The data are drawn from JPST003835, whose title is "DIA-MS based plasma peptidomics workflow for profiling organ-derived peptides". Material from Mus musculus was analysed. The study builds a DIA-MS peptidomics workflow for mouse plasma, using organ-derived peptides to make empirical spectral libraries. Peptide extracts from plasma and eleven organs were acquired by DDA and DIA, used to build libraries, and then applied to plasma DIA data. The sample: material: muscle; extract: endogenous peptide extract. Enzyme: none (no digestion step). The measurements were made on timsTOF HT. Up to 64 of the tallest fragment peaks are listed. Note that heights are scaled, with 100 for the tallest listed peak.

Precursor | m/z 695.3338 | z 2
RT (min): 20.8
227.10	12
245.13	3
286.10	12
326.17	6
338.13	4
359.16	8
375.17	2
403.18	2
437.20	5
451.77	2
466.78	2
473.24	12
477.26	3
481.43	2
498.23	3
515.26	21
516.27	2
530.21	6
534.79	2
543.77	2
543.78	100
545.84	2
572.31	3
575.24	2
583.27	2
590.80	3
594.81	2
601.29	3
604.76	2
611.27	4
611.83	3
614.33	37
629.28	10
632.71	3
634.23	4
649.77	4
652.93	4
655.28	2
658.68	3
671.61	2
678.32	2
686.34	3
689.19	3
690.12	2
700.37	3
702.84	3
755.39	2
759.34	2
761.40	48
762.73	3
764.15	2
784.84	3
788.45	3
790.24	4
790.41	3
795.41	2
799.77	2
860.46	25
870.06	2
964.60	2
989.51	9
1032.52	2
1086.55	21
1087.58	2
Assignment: SSEPEVFVRPQD
Probability correct: 99%
PTMs: none | Chemical formula: C60H92N16O22 | Theoretical neutral mass: 1388.6572 Da | Mass error: -3.0 ppm | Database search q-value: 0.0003 | Species: Mus musculus
Labelled peaks:
* 543.78 = y9^2
* 761.40 = y6
* 614.33 = y5
* 860.46 = y7
* 515.26 = y4
* 1086.55 = y9
* 286.10 = b3-H2O
* 227.10 = int(EP)
* 473.24 = int(PEVF)
* 629.28 = b6
* 989.51 = y8
* 359.16 = y3
* 326.17 = int(PEV)
* 530.21 = b5
* 611.27 = b6-H2O
* 572.31 = int(PEVFV)
* 498.23 = y4-NH3
* 686.34 = parent-H2O^2